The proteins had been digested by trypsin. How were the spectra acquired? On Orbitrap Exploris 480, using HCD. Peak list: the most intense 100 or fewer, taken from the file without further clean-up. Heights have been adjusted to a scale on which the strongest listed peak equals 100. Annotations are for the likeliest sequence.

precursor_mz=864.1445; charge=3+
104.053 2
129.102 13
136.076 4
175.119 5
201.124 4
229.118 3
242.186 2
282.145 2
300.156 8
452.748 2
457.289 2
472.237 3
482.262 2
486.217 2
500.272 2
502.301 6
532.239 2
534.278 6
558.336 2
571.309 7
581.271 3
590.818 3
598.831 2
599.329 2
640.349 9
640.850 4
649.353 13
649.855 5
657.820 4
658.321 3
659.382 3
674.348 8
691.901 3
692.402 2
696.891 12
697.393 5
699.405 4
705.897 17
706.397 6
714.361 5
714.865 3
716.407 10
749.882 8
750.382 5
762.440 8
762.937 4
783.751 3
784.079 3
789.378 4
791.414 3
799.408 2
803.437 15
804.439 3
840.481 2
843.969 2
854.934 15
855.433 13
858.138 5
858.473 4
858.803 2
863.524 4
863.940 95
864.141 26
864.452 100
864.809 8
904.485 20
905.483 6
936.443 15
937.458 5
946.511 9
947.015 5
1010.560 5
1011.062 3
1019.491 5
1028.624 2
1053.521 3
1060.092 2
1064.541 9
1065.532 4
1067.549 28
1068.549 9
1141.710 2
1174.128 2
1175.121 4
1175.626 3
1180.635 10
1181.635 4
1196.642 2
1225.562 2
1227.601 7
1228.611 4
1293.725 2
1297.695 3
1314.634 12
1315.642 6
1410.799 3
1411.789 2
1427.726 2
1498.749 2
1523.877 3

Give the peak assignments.
y1-H2O 129.102, imm. Y 136.076, internal-DL-CO 201.124, internal-DL 229.118, b2 242.186, internal-DLA 300.156, y9++ 452.748, y4 457.289, b4 472.237, y10++ 534.278, y5 558.336, b5 571.309, y11++ 590.818, b11++ 598.831, b11++ 13C 599.329, b12-H2O++ 640.349, b12-H2O++ 13C 640.850, b12++ 649.353, b12++ 13C 649.855, y6 659.382, b13-H2O++ 696.891, b13-H2O++ 13C 697.393, b6 699.405, b13++ 705.897, b13++ 13C 706.397, y7 716.407, b14++ 762.440, b14++ 13C 762.937, y22+++ 783.751, y22+++ 13C 784.079, y8 803.437, y8 13C 804.439, b15++ 843.969, prec-H2O+++ 858.138, prec-H2O+++ 13C 858.473, prec-H2O+++ 13C2 858.803, prec+++ 864.141, y9 904.485, y9 13C 905.483, y18++ 946.511, y18++ 13C 947.015, y19++ 1010.560, y19++ 13C 1011.062, y20++ 1060.092, y10 1067.549, y10 13C 1068.549, b22++ 1174.128, y22++ 1175.121, y22++ 13C 1175.626, y11 1180.635, y11 13C 1181.635, b11 1196.642, y12 1293.725, b12 1297.695, b13 1410.799, b14 1523.877

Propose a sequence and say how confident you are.
LKDDVKPTDLATLIYTSGTTGRPK
Reliability: 0.99